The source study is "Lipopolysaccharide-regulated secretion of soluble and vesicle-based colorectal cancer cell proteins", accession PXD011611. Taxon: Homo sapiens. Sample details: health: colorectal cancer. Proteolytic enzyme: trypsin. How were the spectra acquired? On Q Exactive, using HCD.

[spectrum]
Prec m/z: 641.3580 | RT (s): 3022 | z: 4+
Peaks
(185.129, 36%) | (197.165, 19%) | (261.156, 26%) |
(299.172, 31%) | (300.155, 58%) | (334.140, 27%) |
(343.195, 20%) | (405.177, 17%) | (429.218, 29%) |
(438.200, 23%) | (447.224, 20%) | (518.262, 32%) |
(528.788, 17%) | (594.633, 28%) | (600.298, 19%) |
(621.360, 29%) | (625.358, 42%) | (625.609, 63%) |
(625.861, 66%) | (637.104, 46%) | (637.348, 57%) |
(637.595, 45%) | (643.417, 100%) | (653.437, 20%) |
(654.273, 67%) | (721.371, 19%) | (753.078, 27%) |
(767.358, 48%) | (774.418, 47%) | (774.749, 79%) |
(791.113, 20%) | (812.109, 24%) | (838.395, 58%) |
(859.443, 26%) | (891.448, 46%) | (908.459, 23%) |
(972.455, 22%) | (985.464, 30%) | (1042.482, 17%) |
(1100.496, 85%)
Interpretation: KIANLLKPDKEIVQDGDHM(ox)IIR
Assignment confidence: very likely
Elemental formula: C112H192N32O34S; Calculated monoisotopic mass: 2561.3999 Da; Precursor mass error: +1.2 ppm; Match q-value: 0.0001; Species: Homo sapiens; Observed mass: 2561.403 Da; Order not fixed by the main ion series: A3-L6, P8-K10, E11-I12, V13-Q14, G16-D17, H18-R22
Ions assigned: 299.17 = int. IAN; 343.20 = y5++; 429.22 = y7++; 594.63 = y15+++; 600.30 = y10++; 625.36 = precursor-CH4SO++++; 625.61 = precursor-CH4SO++++ isotope; 625.86 = precursor-CH4SO++++ 2nd isotope; 637.10 = precursor-NH3++++; 653.44 = b6; 721.37 = y12++; 774.42 = y20+++; 774.75 = y20+++ isotope; 812.11 = y21+++; 859.44 = y15-CH4SO++; 891.45 = y15++; 908.46 = y8-CH4SO; 972.46 = y8